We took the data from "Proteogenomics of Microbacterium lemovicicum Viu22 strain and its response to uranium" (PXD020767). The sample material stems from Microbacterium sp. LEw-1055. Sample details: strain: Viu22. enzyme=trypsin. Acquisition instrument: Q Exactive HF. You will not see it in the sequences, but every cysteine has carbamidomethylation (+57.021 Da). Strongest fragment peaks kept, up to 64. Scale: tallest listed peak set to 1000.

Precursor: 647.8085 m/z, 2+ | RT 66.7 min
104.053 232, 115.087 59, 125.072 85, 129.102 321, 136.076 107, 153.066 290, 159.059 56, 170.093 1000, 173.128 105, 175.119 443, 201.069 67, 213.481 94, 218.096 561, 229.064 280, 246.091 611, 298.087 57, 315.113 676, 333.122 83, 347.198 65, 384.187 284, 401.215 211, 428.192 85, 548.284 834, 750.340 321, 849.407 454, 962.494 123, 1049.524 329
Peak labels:
| m/z | ion |
|---|---|
| 175.119 | y1 |
| 401.215 | y3 |
| 548.284 | y4 |
| 750.340 | y6 |
| 849.407 | y7 |
| 962.494 | y8 |
| 1049.524 | y9 |
| 246.091 | b2 |
| 333.122 | b3 |
| 384.187 | y3-NH3 |
| 229.064 | b2-NH3 |
| 315.113 | b3-H2O |
| 428.192 | b4-H2O |
| 218.096 | a2 |
| 104.053 | M immonium |
Proposed peptide: NMSIVSDFPER (99%)
Precursor mass error: +0.1 ppm | Share of listed intensity explained: 71% | Bond coverage: 7 of 10 | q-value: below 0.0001 | Observed mass: 1293.602 Da | Order not shown by the fragments: N1-M2, S6-D7, P9-E10